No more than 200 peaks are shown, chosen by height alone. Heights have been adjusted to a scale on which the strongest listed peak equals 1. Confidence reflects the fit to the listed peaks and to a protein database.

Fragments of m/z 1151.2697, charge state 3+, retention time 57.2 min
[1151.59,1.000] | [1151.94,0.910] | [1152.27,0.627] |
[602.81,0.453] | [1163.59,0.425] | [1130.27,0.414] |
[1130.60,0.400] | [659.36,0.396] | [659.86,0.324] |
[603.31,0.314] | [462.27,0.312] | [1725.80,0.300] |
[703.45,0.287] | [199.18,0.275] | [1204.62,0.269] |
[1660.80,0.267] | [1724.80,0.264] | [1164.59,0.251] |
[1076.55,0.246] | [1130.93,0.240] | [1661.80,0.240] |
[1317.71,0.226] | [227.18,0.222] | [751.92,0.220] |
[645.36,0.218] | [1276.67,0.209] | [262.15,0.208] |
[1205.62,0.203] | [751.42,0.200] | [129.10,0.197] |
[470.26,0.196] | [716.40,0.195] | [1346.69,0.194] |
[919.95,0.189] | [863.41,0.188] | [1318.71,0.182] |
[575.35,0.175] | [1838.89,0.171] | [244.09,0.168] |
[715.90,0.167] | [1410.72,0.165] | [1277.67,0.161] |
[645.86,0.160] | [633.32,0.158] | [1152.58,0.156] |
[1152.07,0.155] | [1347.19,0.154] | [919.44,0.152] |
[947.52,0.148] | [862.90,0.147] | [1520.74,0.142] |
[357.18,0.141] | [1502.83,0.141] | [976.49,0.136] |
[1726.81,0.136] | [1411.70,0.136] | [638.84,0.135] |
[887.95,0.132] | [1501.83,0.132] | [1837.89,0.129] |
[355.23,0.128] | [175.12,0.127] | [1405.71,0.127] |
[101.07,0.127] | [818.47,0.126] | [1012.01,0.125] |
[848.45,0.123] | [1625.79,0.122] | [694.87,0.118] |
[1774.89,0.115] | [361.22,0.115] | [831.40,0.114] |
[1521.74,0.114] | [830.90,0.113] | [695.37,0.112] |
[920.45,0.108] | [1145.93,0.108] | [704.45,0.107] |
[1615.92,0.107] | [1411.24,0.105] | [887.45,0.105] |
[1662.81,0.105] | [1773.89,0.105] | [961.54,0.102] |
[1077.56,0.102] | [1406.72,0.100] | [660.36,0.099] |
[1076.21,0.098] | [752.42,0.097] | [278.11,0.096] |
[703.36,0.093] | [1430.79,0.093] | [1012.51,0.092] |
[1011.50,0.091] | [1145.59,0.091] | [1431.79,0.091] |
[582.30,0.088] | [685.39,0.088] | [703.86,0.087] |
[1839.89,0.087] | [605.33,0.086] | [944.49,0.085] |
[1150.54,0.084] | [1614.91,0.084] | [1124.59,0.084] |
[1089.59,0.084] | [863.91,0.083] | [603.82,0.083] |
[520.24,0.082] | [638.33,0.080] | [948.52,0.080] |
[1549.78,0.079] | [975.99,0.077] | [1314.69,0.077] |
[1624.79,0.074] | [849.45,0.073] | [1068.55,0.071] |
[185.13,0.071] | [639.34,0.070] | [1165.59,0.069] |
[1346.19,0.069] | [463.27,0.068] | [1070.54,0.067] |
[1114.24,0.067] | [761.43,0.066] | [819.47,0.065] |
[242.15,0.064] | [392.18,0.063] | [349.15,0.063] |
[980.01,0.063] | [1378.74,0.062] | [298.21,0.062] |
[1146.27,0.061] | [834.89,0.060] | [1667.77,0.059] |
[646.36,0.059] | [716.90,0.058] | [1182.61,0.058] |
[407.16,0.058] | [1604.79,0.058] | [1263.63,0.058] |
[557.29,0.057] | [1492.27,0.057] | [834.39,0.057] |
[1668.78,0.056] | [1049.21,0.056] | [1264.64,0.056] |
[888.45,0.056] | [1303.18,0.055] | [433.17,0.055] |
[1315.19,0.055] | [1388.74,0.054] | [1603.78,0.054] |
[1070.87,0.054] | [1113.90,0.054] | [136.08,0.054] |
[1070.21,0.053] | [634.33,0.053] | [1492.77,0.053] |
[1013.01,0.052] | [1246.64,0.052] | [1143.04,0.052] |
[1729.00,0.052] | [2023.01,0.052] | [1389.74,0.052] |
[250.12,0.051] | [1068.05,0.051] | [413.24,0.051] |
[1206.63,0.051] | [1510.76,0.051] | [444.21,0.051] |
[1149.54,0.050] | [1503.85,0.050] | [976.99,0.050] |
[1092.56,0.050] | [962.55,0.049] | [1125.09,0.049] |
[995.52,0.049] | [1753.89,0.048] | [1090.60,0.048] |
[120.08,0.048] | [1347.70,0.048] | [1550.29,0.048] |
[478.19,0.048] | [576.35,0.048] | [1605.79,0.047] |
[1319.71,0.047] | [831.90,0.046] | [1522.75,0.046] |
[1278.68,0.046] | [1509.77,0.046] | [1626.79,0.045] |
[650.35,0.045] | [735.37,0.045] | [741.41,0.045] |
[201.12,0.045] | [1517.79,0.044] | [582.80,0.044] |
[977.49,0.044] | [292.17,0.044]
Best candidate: ILQDYKSLQDIIAILGM[+15.9949]DELSEEDKLTVSR
Certainty: 99%
Also possible: -
Matched intensity: 67%; Bonds covered: 28 of 29
Fragment assignments: 602.81 (b_10²⁺), 1163.59 (y_10), 659.36 (b_11²⁺), 659.86 (b_11²⁺ M+1), 603.31 (b_10²⁺ M+1), 462.27 (y_4), 1725.80 (y_15 M+1), 703.45 (y_6), 199.18 (a_2), 1204.62 (b_10), 1660.80 (y_15-CH4SO), 1724.80 (y_15), 1164.59 (y_10 M+1), 1076.55 (y_9), 1661.80 (y_15-CH4SO M+1), 1317.71 (b_11), 227.18 (b_2), 751.92 (b_13²⁺ M+1), 1276.67 (y_11), 262.15 (y_2), 1205.62 (b_10 M+1), 751.42 (b_13²⁺), 470.26 (b_4), 716.40 (b_12²⁺ M+1), 1346.69 (y_24²⁺ M+1), 919.95 (y_16²⁺ M+1), 863.41 (y_15²⁺ M+1), 1318.71 (b_11 M+1), 575.35 (y_5), 1838.89 (y_16 M+1), 244.09 (int. QD), 715.90 (b_12²⁺), 1277.67 (y_11 M+1), 633.32 (b_5), 1347.19 (y_24²⁺ M+2), 919.44 (y_16²⁺), 947.52 (y_8), 862.90 (y_15²⁺), 1520.74 (y_13), 357.18 (int. LQD), 1502.83 (b_13 M+1), 976.49 (y_17²⁺ M+1), 1726.81 (y_15 M+2), 638.84 (y_11²⁺), 887.95 (y_16-CH4SO²⁺ M+1), 1501.83 (b_13), 1837.89 (y_16), 355.23 (b_3), 175.12 (y_1), 1405.71 (y_12), 101.07 (imm. Q), 818.47 (y_7), 1012.01 (y_18²⁺ M+1), 848.45 (b_7), 1774.89 (y_16-CH4SO M+1), 361.22 (y_3), 831.40 (y_15-CH4SO²⁺ M+1), 1521.74 (y_13 M+1), 830.90 (y_15-CH4SO²⁺), 920.45 (y_16²⁺ M+2), 1145.93 (precursor-NH3³⁺ M+1), 704.45 (y_6 M+1), 1615.92 (b_14 M+1), 887.45 (y_16-CH4SO²⁺), 1662.81 (y_15-CH4SO M+2), 1773.89 (y_16-CH4SO), 961.54 (b_8), 1077.56 (y_9 M+1), 1406.72 (y_12 M+1), 660.36 (b_11²⁺ M+2), 752.42 (b_13²⁺ M+2), 703.36 (y_12²⁺), 1430.79 (b_12), 1012.51 (y_18²⁺ M+2), 1011.50 (y_18²⁺), 1145.59 (precursor-NH3³⁺), 1431.79 (b_12 M+1), 582.30 (y_10²⁺), 703.86 (y_12²⁺ M+1), 1839.89 (y_16 M+2), 605.33 (a_5), 1614.91 (b_14), 1124.59 (y_20²⁺), 1089.59 (b_9), 863.91 (y_15²⁺ M+2), 603.82 (b_10²⁺ M+2), 520.24 (int. LQDY), 948.52 (y_8 M+1), 975.99 (y_17²⁺), 849.45 (b_7 M+1), 1068.55 (y_19²⁺ M+1), 185.13 (int. IA), 639.34 (y_11²⁺ M+1), 1165.59 (y_10 M+2), 1346.19 (y_24²⁺), 463.27 (y_4 M+1), 819.47 (y_7 M+1), 242.15 (int. LQ), 298.21 (int. IIA), 1146.27 (precursor-NH3³⁺ M+2), 834.89 (y_14²⁺ M+1), 1667.77 (y_14), 716.90 (b_12²⁺ M+2), 407.16 (int. QDY), 1604.79 (y_14-CH4SO M+1), 834.39 (y_14²⁺), 1668.78 (y_14 M+1), 888.45 (y_16-CH4SO²⁺ M+2), 433.17 (int. LGM[+15.9949]D), 1603.78 (y_14-CH4SO), 136.08 (imm. Y), 634.33 (b_5 M+1), 1013.01 (y_18²⁺ M+3), 1068.05 (y_19²⁺), 413.24 (int. DIIA), 1206.63 (b_10 M+2), 444.21 (int. SLQD), 976.99 (y_17²⁺ M+2), 1125.09 (y_20²⁺ M+1), 1090.60 (b_9 M+1), 1347.70 (y_24²⁺ M+3), 576.35 (y_5 M+1), 1605.79 (y_14-CH4SO M+2), 1319.71 (b_11 M+2), 831.90 (y_15-CH4SO²⁺ M+2), 1522.75 (y_13 M+2), 1278.68 (y_11 M+2), 650.35 (b_11-H2O²⁺), 201.12 (int. SL), 582.80 (y_10²⁺ M+1), 977.49 (y_17²⁺ M+3), 292.17 (int. YK)

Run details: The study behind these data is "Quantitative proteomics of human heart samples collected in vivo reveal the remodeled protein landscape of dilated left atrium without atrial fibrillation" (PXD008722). The sample analysed here came from Homo sapiens. Recorded for this sample: material: right atrium biopsy; clinical group: mitral valve regurgitation; fraction: 5. Protease used: trypsin. The instrument was Q Exactive, and the fragmentation method was HCD.